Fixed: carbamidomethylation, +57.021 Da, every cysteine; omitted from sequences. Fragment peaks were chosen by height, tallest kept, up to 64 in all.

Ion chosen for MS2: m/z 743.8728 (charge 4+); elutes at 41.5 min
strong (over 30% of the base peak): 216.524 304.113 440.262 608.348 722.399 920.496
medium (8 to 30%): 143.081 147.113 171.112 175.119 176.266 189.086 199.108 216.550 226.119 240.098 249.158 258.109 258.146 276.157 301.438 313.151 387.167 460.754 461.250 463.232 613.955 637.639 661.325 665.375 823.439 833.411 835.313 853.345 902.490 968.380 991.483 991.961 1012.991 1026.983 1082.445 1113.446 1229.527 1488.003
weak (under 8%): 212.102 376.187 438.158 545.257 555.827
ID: (ac)-MQRPEAWPRPHPGEGAAAAPTGGPAPPAR, probability 90%
Precursor mass error: -0.1 ppm; Bonds covered: 10 of 28; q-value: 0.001; Source protein: Coatomer subunit zeta (COPZ2, A0AAA9TP39); Protein's organism: Bos taurus; Precursor neutral mass: 2971.462 Da; Order not fixed by the main ion series: M1-A16, P24-A25, P26-A28
Assigned peaks: 920.496 (y10), 608.348 (y6), 722.399 (y8), 440.262 (y4), 1026.983 (b19++), 460.754 (y10++), 823.439 (y9), 991.483 (b18++), 240.098 (int EGA-H2O), 387.167 (int EAW), 258.109 (int EGA), 902.490 (y10-H2O), 665.375 (y7), 313.151 (int PTGG), 171.112 (int PT-CO), 226.119 (int GPA), 175.119 (y1), 637.639 (b17+++), 199.108 (int PT), 613.955 (b16+++), 661.325 (b18+++), 143.081 (int AA), 212.102 (int GGP)

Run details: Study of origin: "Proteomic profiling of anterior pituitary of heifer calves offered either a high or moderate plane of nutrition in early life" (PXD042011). Sample origin: Bos taurus. Sample details: material: anterior pituitary; time: 21 weeks of age. The proteins were cleaved with trypsin. Fragmentation: HCD; instrument: Q Exactive HF.